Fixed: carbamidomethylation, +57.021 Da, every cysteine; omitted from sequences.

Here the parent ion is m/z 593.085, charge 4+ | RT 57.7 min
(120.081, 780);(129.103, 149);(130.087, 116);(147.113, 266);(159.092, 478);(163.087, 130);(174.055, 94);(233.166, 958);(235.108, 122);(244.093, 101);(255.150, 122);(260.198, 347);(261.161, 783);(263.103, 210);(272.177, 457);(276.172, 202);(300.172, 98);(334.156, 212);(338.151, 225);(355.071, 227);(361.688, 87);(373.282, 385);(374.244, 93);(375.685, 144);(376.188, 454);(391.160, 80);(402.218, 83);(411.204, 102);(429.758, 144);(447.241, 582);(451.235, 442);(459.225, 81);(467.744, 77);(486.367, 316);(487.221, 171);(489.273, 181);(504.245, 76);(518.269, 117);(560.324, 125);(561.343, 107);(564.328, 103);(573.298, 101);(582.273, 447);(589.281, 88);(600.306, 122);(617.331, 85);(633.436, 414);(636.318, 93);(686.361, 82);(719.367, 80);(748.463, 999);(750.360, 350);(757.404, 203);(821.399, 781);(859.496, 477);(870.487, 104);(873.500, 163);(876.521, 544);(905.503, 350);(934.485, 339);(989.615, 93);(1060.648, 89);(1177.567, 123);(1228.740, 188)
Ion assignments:
ion	m/z
immonium F	120.08
y1-H2O	129.10
y1-NH3	130.09
y1	147.11
immonium W	159.09
a2	233.17
internal DF-CO	235.11
internal QD	244.09
y2	260.20
b2	261.16
internal DF	263.10
internal WI-CO	272.18
internal WI	300.17
internal FW	334.16
y3	373.28
internal FLL	374.24
internal DFL	376.19
internal QDF	391.16
y7-H2O++	429.76
b3	447.24
y4	486.37
internal DFLL	489.27
internal LQDF	504.25
b4	560.32
internal PLSHM[Oxidation]	582.27
y5	633.44
y6	748.46
y7-NH3	859.50
y16-CH4SO++	873.50
y7	876.52
y16++	905.50
y8	989.62
y9	1060.65
y11	1228.74
Peptide: IFWIPLSHM[Oxidation]PAALQDFLLLK (prob. 0.99)
Calculated mass: 2368.3017 Da
Matched intensity: 69%
Measured neutral mass: 2368.311 Da
Order not fixed by the main ion series: I1-F2, P5-M9, P10-A11

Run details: The biological source of the sample is Homo sapiens. Digestion enzyme: trypsin. Ions fragmented via HCD.